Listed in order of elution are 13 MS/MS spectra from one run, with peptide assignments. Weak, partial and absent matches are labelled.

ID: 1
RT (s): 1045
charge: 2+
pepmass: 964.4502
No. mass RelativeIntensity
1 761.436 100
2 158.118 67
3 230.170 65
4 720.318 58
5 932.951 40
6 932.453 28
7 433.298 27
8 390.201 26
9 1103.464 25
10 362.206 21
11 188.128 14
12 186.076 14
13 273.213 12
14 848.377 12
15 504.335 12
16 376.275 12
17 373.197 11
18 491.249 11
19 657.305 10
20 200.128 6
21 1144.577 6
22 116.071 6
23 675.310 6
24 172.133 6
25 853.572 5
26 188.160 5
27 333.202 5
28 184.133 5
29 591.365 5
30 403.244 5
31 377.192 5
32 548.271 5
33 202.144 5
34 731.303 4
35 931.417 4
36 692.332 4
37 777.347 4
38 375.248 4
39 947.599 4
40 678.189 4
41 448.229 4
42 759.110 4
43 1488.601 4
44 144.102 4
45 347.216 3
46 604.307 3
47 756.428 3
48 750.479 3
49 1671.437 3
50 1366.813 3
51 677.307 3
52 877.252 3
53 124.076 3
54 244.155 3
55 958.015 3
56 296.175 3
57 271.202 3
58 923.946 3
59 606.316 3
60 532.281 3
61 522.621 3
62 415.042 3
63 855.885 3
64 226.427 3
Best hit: [TMT6plex]-C[Carbamidomethyl]TGGDGAM[Oxidation]GDP[Oxidation]GSAGK[TMT6plex] - favoured, 75%
Observed mass: 1926.886 Da
Fragment ions:
230.170 → whole tag
362.206 → a1
376.275 → y1
390.201 → b1
433.298 → y2
491.249 → b2
504.335 → y3
548.271 → b3
591.365 → y4
720.318 → b5
761.436 → y6
777.347 → b6
848.377 → b7
931.417 → b8-CH4SO
932.453 → parent-CH4SO(2+)
932.951 → parent-CH4SO(2+)+i
1103.464 → b10-CH4SO
1144.577 → y11-CH4SO

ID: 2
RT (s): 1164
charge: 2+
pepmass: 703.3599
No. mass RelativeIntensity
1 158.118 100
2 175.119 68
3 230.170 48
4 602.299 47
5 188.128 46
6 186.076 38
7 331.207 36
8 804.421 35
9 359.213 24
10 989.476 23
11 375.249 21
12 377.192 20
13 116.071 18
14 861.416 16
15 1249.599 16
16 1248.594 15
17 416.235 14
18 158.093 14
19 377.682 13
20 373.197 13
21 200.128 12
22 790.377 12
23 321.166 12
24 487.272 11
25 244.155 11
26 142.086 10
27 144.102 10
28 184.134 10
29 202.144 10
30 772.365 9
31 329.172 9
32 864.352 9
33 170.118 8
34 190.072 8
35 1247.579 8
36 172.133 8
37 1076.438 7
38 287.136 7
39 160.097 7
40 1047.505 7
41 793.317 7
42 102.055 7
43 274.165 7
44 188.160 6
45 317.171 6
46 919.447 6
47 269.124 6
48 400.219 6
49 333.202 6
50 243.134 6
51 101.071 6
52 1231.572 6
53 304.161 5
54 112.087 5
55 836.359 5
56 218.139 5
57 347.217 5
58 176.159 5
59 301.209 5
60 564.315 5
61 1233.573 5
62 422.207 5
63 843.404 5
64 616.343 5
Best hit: [TMT6plex]-EQDTSAQLER - favoured, 75%
Observed mass: 1404.705 Da
Fragment ions:
101.071 → imm(Q)
102.055 → imm(E)
112.087 → imm(R-NH3)
158.093 → y1-NH3
175.119 → y1
230.170 → whole tag
287.136 → y2-NH3
304.161 → y2
359.213 → b1
400.219 → y3-NH3
487.272 → b2
602.299 → b3
616.343 → y5
772.365 → b5-H2O
790.377 → b5
804.421 → y7
843.404 → b6-H2O
861.416 → b6
919.447 → y8
989.476 → b7
1047.505 → y9

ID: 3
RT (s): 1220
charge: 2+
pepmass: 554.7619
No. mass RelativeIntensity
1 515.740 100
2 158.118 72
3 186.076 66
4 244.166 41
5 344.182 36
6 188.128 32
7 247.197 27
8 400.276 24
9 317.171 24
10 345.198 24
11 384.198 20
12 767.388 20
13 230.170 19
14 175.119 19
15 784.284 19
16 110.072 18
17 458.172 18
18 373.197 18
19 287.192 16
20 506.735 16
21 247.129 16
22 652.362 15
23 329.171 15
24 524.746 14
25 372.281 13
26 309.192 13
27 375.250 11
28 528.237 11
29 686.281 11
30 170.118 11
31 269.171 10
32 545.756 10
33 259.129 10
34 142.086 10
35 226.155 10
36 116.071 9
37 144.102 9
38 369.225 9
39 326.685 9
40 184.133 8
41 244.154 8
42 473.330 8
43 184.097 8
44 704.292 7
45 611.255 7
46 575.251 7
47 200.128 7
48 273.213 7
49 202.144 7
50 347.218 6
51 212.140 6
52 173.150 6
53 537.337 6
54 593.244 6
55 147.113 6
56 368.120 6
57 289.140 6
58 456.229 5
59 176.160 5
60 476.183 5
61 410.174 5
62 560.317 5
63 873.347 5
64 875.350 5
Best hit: unknown
Observed mass: 1107.509 Da

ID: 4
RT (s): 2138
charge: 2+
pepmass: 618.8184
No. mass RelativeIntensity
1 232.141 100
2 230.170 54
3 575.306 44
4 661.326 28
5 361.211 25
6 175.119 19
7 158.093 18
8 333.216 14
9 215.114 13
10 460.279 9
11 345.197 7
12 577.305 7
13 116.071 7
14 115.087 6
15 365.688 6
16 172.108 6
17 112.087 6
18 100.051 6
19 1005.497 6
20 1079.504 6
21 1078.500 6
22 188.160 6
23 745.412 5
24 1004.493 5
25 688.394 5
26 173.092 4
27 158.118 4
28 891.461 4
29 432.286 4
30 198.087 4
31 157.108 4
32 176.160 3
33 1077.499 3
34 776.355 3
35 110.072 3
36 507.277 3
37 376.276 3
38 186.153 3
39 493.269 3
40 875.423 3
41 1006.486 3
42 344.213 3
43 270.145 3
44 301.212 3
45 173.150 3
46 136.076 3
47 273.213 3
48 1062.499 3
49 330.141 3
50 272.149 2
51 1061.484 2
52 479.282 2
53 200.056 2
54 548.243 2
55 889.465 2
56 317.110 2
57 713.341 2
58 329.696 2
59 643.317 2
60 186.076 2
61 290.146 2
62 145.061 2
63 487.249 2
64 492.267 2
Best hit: [TMT6plex]-MVDLGSGDGR with an M+1 precursor - secure, 99%
Theoretical neutral mass: 1234.6179 Da; Protein match: Adenine nucleotide translocase lysine N-methyltransferase (Antkmt, Q501J2); Protein positions: 79-88; Organism: Mus musculus; Observed mass: 1235.622 Da (M+1 peak)
Fragment ions:
112.087 → imm(R-NH3)
145.061 → GS internal
157.108 → y1-H2O
158.093 → y1-NH3
175.119 → y1
215.114 → y2-NH3
230.170 → whole tag
232.141 → y2
317.110 → GSGD internal
330.141 → y3-NH3
333.216 → a1
361.211 → b1
432.286 → a2
460.279 → b2
548.243 → y6
575.306 → b3
643.317 → y7-H2O
661.326 → y7
688.394 → b4
745.412 → b5
776.355 → y8
875.423 → y9
889.465 → b7
1004.493 → b8
1005.497 → b8+i

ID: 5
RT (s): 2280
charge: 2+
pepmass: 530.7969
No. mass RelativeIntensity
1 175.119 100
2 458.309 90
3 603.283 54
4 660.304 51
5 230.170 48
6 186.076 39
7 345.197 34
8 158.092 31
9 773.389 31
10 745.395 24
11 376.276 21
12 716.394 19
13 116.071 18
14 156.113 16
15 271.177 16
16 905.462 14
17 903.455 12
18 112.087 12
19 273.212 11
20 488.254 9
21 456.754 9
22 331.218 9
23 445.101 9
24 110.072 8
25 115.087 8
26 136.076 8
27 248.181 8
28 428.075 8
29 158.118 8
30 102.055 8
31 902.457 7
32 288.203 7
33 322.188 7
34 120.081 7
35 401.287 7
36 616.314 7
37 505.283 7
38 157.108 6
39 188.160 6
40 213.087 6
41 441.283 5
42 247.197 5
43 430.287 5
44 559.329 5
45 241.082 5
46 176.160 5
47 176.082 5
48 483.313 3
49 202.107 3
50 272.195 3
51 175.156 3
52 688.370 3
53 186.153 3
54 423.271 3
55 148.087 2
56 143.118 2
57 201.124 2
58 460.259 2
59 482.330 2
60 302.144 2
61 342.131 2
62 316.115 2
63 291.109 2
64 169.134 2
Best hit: [TMT6plex]-DE[Methyl]DGLLR - probable, 90%
Theoretical neutral mass: 1059.5763 Da; Observed mass: 1059.579 Da
Fragment ions:
112.087 → imm(R-NH3)
157.108 → y1-H2O
158.092 → y1-NH3
175.119 → y1
230.170 → whole tag
271.177 → y2-NH3
288.203 → y2
316.115 → E[Methyl]DG internal
345.197 → b1
401.287 → y3
441.283 → y4-NH3
458.309 → y4
460.259 → a2
488.254 → b2
603.283 → b3
660.304 → b4
716.394 → y6
745.395 → a5
773.389 → b5

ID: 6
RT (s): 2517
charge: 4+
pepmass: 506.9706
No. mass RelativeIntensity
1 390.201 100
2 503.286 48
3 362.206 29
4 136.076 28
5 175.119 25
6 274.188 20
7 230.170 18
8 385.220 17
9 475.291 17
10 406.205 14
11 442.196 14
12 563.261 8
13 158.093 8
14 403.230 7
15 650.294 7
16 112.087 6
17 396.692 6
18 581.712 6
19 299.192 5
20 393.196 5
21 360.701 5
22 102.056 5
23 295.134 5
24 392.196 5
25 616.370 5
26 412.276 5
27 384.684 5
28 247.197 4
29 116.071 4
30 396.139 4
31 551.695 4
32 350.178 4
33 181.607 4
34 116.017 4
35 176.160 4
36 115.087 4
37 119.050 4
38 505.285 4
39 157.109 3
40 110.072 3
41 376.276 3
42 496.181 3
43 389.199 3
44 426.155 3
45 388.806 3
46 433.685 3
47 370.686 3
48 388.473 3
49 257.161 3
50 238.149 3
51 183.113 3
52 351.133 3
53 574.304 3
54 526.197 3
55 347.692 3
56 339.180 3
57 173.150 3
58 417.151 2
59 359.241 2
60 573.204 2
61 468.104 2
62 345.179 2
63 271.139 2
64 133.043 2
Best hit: [TMT6plex]-C[Carbamidomethyl]LLNDEAEYSC[Carbamidomethyl]EVR + a calcium ion in place of two protons (+37.947 Da) (site open) - probable, 90%
Protein match: Titin (Ttn, A2ASS6); Protein positions: 14224-14237; Organism: Mus musculus; Observed mass: 2023.853 Da
Fragment ions:
102.056 → imm(E)
112.087 → imm(R-NH3)
133.043 → imm(C(cam))
136.076 → imm(Y)
157.109 → y1-H2O
158.093 → y1-NH3
175.119 → y1
230.170 → whole tag
257.161 → y2-NH3
274.188 → y2
362.206 → a1
385.220 → y3-H2O
390.201 → b1
403.230 → y3
475.291 → a2
503.286 → b2
526.197 → y8(2+)
563.261 → y4
581.712 → y9-H2O(2+)
616.370 → b3
650.294 → y5

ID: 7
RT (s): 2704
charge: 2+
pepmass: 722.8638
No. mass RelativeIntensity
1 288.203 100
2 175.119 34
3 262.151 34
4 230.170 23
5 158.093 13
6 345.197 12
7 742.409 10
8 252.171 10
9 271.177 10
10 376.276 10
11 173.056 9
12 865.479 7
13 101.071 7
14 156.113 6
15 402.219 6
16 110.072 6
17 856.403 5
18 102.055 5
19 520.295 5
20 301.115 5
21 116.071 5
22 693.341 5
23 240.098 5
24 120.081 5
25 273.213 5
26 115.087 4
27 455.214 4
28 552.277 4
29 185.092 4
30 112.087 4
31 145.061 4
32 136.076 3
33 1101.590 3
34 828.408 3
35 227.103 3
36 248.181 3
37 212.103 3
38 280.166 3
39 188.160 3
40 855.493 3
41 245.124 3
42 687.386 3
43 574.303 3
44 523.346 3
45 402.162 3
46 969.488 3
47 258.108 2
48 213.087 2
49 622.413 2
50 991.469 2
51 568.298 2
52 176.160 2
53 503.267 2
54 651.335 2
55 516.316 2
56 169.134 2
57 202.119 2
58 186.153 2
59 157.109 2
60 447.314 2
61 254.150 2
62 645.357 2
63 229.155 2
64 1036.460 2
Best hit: [TMT6plex]-GDTW[Trp->Kynurenin]YLVDSR - probable, 90%
Theoretical neutral mass: 1443.7197 Da; Protein match: Ubiquitin carboxyl-terminal hydrolase 15 (Usp15, Q8R5H1); Protein positions: 27-36; Organism: Mus musculus; Observed mass: 1443.713 Da
Fragment ions:
112.087 → imm(R-NH3)
136.076 → imm(Y)
157.109 → y1-H2O
158.093 → y1-NH3
175.119 → y1
230.170 → whole tag
245.124 → y2-NH3
262.151 → y2
402.219 → b2
503.267 → b3
693.341 → b4
828.408 → a5
856.403 → b5
969.488 → b6

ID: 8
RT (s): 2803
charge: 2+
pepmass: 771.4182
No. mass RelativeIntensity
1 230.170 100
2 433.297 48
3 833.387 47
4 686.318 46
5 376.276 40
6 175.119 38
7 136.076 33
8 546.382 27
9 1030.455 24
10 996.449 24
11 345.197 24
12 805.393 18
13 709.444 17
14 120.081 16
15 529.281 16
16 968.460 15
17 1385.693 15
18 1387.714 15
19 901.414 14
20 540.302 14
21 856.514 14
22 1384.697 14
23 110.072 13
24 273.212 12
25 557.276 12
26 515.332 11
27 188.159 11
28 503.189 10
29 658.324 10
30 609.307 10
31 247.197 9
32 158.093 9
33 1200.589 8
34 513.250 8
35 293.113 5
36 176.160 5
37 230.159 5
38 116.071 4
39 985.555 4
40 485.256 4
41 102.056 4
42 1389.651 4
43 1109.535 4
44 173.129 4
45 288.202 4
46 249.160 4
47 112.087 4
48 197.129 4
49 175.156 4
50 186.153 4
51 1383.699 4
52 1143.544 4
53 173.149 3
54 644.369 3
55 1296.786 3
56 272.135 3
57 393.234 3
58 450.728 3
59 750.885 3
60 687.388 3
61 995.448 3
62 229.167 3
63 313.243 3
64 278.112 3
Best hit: [TMT6plex]-DE[Dehydrated]TEFYLGK[TMT6plex] - uncertain, 50% / [TMT6plex]-DET[Dehydrated]EFYLGK[TMT6plex] - outside chance, 35%
Localization is not certain.
Protein match: Large ribosomal subunit protein eL33 (Rpl35a, O55142); Protein positions: 37-45; Organism: Mus musculus; Observed mass: 1540.822 Da
Fragment ions under the best match:
102.056 → imm(E)
120.081 → imm(F)
136.076 → imm(Y)
230.170 → whole tag
345.197 → b1
376.276 → y1
433.297 → y2
529.281 → a3
546.382 → y3
557.276 → b3
658.324 → a4
686.318 → b4
709.444 → y4
805.393 → a5
833.387 → b5
856.514 → y5
968.460 → a6
985.555 → y6
996.449 → b6
1109.535 → b7

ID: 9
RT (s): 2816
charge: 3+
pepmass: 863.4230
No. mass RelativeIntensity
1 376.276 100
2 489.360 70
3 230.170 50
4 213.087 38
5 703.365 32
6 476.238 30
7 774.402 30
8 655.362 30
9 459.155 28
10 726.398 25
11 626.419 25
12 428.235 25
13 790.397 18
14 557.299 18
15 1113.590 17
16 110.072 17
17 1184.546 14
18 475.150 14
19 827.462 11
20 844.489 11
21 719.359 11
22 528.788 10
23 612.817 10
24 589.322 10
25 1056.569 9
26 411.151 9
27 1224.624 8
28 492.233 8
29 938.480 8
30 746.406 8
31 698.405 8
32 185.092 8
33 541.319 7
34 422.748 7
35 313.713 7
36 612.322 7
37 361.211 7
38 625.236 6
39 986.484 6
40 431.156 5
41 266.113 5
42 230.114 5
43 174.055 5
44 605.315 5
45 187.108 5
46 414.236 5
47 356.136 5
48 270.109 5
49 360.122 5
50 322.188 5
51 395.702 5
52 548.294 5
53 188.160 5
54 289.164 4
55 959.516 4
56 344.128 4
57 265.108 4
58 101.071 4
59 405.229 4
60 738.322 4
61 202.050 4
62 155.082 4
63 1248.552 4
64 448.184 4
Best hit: [TMT6plex]-MDINAPDM[Oxidation]DVQGPDW[Dioxidation]HLK[TMT6plex] - probable, 90%
Theoretical neutral mass: 2587.2453 Da; Protein match: AHNAK nucleoprotein (Ahnak, E9Q616); Organism: Mus musculus; Observed mass: 2587.247 Da
Fragment ions:
101.071 → imm(Q)
110.072 → imm(H)
155.082 → GP internal
185.092 → PD-CO internal
213.087 → PD internal
230.170 → whole tag
270.109 → GPD internal
313.713 → y3(2+)
356.136 → W[Dioxidation]H internal
360.122 → PDM[Oxidation] internal
361.211 → b1
376.276 → y1
414.236 → y4-NH3(2+)
422.748 → y4(2+)
431.156 → PDW[Dioxidation] internal
475.150 → PDM[Oxidation]D internal
476.238 → b2
489.360 → y2
528.788 → y6(2+)
548.294 → y7-H2O(2+)
557.299 → y7(2+)
589.322 → b3
612.322 → y8-H2O(2+)
612.817 → y8-NH3(2+)
626.419 → y3
703.365 → b4
746.406 → a5
774.402 → b5
827.462 → y4-NH3
844.489 → y4
959.516 → y5
986.484 → b7
1056.569 → y6
1113.590 → y7
1184.546 → b9-CH4SO
1224.624 → y8-NH3
1248.552 → b9

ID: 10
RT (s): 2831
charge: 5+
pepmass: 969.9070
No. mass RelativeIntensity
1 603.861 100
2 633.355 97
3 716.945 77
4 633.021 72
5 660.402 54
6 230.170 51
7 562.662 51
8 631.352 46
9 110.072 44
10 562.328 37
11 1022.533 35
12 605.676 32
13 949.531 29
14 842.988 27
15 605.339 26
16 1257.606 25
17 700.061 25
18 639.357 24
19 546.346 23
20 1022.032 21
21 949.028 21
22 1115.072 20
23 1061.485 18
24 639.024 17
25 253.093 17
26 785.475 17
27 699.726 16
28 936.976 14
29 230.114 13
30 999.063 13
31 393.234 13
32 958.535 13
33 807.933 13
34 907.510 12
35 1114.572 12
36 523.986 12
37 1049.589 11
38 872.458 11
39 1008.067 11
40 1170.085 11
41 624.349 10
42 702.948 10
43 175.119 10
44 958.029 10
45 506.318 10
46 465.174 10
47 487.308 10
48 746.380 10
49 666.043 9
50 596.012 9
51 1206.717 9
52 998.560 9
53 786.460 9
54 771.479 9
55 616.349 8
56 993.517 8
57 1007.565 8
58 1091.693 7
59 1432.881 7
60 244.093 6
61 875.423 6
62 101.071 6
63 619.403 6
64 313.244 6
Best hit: [TMT6plex]-YILK[TMT6plex]DDILHDETVTQEDQGQGLEEK[TMT6plex]PVGEEDSQQLR with an M+3 precursor - secure, 98%
Theoretical neutral mass: 4841.4816 Da; Protein match: Cardiomyopathy-associated protein 5 (Cmya5, E9QLJ0); Protein positions: 2855-2890; Organism: Mus musculus; Observed mass: 4844.499 Da (M+3 peak)
Fragment ions:
101.071 → imm(Q)
110.072 → imm(H)
175.119 → y1
230.114 → TQ internal
230.170 → whole tag
244.093 → DQ internal
253.093 → HD internal
393.234 → b1
487.308 → EK[TMT6plex] internal
506.318 → b2
523.986 → b9(3+)
546.346 → b5(2+)
562.328 → b10(3+)
562.662 → b10(3+)+i
603.861 → b6(2+)
605.339 → b11(3+)
605.676 → b11(3+)+i
616.349 → EEK[TMT6plex] internal
619.403 → b3
631.352 → y5
639.024 → b12(3+)
639.357 → b12(3+)+i
660.402 → b7(2+)
716.945 → b8(2+)
746.380 → y6
785.475 → b9(2+)
807.933 → y12(2+)
842.988 → b10(2+)
872.458 → y13(2+)
875.423 → y7
907.510 → b11(2+)
936.976 → y14(2+)
949.028 → b12-H2O(2+)
949.531 → b12-H2O(2+)+i
958.029 → b12(2+)
958.535 → b12(2+)+i
993.517 → y15(2+)
998.560 → b13-H2O(2+)
999.063 → b13-H2O(2+)+i
1007.565 → b13(2+)
1008.067 → b13(2+)+i
1022.032 → y16(2+)
1022.533 → y16(2+)+i
1061.485 → y9
1091.693 → b5
1114.572 → y18(2+)
1115.072 → y18(2+)+i
1170.085 → y19-NH3(2+)
1206.717 → b6
1257.606 → y11
1432.881 → b8

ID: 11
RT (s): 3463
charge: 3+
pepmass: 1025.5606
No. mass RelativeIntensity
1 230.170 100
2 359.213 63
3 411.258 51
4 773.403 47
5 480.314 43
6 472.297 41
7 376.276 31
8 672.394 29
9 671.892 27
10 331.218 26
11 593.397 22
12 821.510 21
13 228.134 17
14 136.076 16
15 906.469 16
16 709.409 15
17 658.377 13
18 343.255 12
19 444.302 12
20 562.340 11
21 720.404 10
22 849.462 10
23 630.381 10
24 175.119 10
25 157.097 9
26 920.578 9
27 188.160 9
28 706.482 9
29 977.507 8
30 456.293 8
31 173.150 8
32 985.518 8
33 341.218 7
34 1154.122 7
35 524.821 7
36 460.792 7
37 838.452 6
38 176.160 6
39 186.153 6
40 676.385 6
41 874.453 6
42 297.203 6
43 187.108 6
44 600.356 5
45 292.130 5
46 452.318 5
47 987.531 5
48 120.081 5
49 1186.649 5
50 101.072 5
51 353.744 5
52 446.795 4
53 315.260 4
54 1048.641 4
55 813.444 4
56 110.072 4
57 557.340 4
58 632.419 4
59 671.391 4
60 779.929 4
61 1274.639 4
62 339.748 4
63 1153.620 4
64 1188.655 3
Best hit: [TMT6plex]-LHIIDVQLSDAGEYTC[Carbamidomethyl]VLRLGN[Deamidated]K[TMT6plex] with an M+1 precursor - uncertain, 50% / [TMT6plex]-LHIIDVQLSDAGEYTC[Carbamidomethyl]VLRLGNK[TMT6plex] with an M+2 precursor - outside chance, 15%
The extra dalton could be deamidation or an isotope peak.
Observed mass: 3073.660 Da (M+1 peak)
Fragment ions under the best match:
101.072 → imm(Q)
110.072 → imm(H)
136.076 → imm(Y)
230.170 → whole tag
297.203 → b3(2+)
315.260 → a1
341.218 → VQL internal
343.255 → b1
353.744 → b4(2+)
376.276 → y1
411.258 → b5(2+)
452.318 → a2
460.792 → b6(2+)
480.314 → b2
524.821 → b7(2+)
593.397 → b3
706.482 → b4
821.510 → b5
920.578 → b6
1048.641 → b7

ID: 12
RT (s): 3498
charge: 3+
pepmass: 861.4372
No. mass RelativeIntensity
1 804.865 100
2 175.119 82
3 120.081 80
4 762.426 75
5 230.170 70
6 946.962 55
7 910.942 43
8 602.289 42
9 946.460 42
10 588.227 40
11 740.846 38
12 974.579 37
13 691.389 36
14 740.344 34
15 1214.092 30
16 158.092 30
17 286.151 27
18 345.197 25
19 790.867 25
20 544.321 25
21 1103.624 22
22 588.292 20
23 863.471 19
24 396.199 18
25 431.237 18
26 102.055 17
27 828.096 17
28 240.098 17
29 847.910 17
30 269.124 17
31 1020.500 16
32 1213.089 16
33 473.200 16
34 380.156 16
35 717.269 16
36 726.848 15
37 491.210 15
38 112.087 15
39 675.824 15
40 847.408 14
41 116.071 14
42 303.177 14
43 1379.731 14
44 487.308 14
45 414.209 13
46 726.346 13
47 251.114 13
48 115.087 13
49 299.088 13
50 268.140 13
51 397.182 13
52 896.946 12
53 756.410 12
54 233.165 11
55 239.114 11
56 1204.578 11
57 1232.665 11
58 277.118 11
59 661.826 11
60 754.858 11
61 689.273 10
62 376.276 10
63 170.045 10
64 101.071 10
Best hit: [TMT6plex]-SERDEK[Succinyl]EFEELVAFIQQR - probable, 90%
Theoretical neutral mass: 2581.2863 Da; Protein match: Titin (Ttn, A2ASS6); Protein positions: 9520-9537; Organism: Mus musculus; Observed mass: 2581.290 Da
Fragment ions:
101.071 → imm(Q)
102.055 → imm(E)
112.087 → imm(R-NH3)
120.081 → imm(F)
158.092 → y1-NH3
175.119 → y1
230.170 → whole tag
277.118 → EF internal
286.151 → y2-NH3
303.177 → y2
414.209 → y3-NH3
431.237 → y3
544.321 → y4
602.289 → b7(2+)
675.824 → b8(2+)
691.389 → y5
740.344 → b9(2+)
740.846 → b9(2+)+i
762.426 → y6
804.865 → b10(2+)
910.942 → b12(2+)
946.460 → b13(2+)
946.962 → b13(2+)+i
974.579 → y8
1103.624 → y9
1232.665 → y10
1379.731 → y11

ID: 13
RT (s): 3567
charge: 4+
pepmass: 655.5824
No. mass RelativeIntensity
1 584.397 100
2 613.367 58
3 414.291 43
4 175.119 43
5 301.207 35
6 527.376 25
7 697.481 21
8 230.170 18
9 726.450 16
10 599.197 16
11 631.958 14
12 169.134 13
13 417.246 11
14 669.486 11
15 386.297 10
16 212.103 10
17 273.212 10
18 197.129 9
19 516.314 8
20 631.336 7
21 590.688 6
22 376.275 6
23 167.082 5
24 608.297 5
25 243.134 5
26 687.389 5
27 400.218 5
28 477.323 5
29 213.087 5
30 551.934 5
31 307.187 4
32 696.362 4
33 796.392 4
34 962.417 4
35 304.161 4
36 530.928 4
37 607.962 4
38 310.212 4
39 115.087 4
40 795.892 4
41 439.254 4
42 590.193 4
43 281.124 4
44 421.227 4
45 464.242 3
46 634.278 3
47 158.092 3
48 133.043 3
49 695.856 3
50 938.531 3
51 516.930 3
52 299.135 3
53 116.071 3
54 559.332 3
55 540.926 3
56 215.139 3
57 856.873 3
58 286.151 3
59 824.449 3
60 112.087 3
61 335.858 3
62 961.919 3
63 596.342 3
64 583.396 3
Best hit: [TMT6plex]-AILGLPNSVEEMC[Carbamidomethyl]PDIPVLER with a calcium ion in place of two protons (+37.947 Da); the site is not settled - probable, 90%
Protein match: Ryanodine receptor 1 (Ryr1, E9PZQ0); Protein positions: 3229-3249; Organism: Mus musculus; Observed mass: 2618.300 Da
Fragment ions:
112.087 → imm(R-NH3)
133.043 → imm(C(cam))
158.092 → y1-NH3
169.134 → PV-CO internal
175.119 → y1
197.129 → PV internal
212.103 → PN internal
213.087 → PD internal
215.139 → LE-CO internal
230.170 → whole tag
243.134 → LE internal
273.212 → a1
281.124 → PNS-H2O internal
286.151 → y2-H2O
299.135 → PNS internal
301.207 → b1
304.161 → y2
307.187 → y5(2+)
310.212 → IPV internal
386.297 → a2
400.218 → y3-NH3
414.291 → b2
417.246 → y3
439.254 → PVLE internal
516.314 → y4
527.376 → b3
584.397 → b4
596.342 → y5-NH3
613.367 → y5
669.486 → a5
697.481 → b5
726.450 → y6
824.449 → y7-NH3
938.531 → y8
961.919 → y16(2+)
962.417 → y16(2+)+i

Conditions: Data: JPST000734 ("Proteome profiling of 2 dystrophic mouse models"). Source organism: Mus musculus. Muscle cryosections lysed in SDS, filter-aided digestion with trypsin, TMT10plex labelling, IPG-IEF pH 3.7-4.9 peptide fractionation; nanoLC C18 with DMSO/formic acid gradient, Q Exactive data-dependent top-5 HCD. Sample conditions: strain: C57BL/6 background; material: tibialis anterior muscle; health: mixed: healthy and Duchenne muscular dystrophy models; time: 80 weeks of age; multiplexed genotypes: wild type, mdx, mdx52 (3 mice each); fraction: IEF fraction 20. Proteins were subjected to digestion with trypsin. Fragment spectra were generated by HCD and measured on Q Exactive.